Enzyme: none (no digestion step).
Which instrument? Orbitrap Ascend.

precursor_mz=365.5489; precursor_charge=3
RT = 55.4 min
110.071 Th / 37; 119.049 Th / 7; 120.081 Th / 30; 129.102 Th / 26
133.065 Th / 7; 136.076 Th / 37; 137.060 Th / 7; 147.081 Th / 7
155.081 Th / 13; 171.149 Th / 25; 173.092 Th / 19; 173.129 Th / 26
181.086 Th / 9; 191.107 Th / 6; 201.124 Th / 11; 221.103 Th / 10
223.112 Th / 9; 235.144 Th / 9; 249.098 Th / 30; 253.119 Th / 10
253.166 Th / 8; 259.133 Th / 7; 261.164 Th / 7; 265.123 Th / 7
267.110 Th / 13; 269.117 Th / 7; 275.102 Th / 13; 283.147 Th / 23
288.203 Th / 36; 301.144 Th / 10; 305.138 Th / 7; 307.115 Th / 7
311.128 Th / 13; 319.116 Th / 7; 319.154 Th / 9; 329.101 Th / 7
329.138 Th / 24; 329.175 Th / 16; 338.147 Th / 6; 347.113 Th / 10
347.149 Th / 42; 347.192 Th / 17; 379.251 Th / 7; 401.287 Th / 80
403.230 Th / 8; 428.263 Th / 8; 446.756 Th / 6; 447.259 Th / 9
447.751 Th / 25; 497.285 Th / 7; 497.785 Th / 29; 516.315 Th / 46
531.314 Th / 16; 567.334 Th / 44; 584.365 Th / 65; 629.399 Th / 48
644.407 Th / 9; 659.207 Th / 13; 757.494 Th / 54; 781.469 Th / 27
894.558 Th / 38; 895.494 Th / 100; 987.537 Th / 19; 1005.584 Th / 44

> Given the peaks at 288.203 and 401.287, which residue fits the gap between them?
The gap comes to 113.084. The residue that fits is leucine or isoleucine (L/I), residue mass 113.084.

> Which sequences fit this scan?
AEHKIDLRL, high, 99%

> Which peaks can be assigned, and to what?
[(110.071, "immonium H"), (173.092, "a2"), (288.203, "y2"), (338.147, "b3"), (379.251, "y6^2"), (401.287, "y3"), (516.315, "y4"), (629.399, "y5"), (757.494, "y6"), (894.558, "y7"), (1005.584, "y8-H2O")]

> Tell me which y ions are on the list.
y2, y3, y4, y5, y6 and y7.

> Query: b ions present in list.
b3.